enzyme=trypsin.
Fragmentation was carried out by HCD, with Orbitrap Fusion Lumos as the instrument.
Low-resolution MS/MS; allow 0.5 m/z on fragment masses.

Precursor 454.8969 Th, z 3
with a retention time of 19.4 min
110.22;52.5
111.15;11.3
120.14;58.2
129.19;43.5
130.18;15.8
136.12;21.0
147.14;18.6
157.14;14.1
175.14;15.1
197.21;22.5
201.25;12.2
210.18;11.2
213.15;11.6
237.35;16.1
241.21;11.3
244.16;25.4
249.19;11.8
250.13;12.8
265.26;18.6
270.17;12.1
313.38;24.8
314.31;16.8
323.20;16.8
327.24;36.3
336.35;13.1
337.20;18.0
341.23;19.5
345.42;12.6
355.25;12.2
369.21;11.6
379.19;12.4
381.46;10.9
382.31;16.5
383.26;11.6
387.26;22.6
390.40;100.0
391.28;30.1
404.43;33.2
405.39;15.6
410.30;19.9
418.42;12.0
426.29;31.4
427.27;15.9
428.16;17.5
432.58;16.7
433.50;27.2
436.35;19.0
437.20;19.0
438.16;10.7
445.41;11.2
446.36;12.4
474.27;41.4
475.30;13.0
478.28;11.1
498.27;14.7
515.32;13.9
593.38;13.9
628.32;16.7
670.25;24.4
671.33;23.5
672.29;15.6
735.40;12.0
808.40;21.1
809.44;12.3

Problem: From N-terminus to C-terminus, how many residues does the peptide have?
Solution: 11 residues.

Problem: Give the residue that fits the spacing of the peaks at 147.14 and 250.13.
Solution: Subtraction gives 102.99, which matches the residue mass of cysteine (C) (103.01).

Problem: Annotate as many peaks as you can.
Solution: y1 at 147.14, y2 at 250.13, y3 at 387.26, y4 at 515.32, y5 at 628.32, y7++ at 445.41, b2 at 270.17, b3 at 327.24, b4 at 474.27, b6 at 735.40, y3-H2O at 369.21, y4-NH3 at 498.27, a1 or y1-H2O at 129.19, imm(H) at 110.22, imm(F) at 120.14, b4 iso1 at 475.30

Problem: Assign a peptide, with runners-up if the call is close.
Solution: RLGM(+15.99)FNIQHCK
Reliability: 99%

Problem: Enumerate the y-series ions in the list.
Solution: y1, y2, y3, y4, y5 and y7.

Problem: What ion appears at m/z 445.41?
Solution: The ion at m/z 445.41 is y7++, corresponding to the last 7 residues (FNIQHCK), charge 2+.

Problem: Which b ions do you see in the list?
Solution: b2, b3, b4 and b6.

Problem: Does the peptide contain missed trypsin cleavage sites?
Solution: Yes, 1; the enzyme did not cut after R1.